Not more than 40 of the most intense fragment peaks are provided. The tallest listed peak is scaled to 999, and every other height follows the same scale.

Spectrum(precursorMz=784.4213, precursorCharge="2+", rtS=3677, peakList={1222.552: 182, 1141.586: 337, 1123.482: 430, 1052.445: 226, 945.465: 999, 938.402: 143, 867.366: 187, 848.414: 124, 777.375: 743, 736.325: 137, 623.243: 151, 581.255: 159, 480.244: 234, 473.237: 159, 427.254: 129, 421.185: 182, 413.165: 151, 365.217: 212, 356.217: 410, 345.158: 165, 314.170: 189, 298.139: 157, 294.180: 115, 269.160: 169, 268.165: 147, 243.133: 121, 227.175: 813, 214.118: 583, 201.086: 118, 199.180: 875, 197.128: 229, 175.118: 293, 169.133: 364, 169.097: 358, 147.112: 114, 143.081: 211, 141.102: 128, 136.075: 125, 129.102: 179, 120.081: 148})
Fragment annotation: 945.47 -> y9, 199.18 -> a2, 227.18 -> b2, 777.38 -> y7, 356.22 -> b3, 169.13 -> int(PV-CO), 169.10 -> int(AP), 1141.59 -> y11, 480.24 -> y4, 197.13 -> int(PV), 365.22 -> y3, 314.17 -> int(LEA), 129.10 -> y1-H2O, 581.26 -> int(PAPAEN[+0.9840]), 473.24 -> y9 2+, 298.14 -> int(EAP), 413.17 -> int(PAEN[+0.9840]), 120.08 -> immonium F, 268.17 -> int(APV), 427.25 -> b4, 141.10 -> int(AP-CO), 848.41 -> y8, 243.13 -> int(LE), 201.09 -> int(EA), 294.18 -> y2, 147.11 -> y1
Proposed sequence: LLEAPVPAPAEN[+0.9840]AFK
Certainty: 0.99
Also possible: none
Modifications: deamidation on N12
Formula: C73H114N16O22
Matched intensity: 71%
Bond coverage: 10 of 14
Precursor neutral mass: 1566.828 Da

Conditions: Sample: Drosophila melanogaster. Digestion was done with trypsin. Which instrument and fragmentation? Q Exactive and HCD.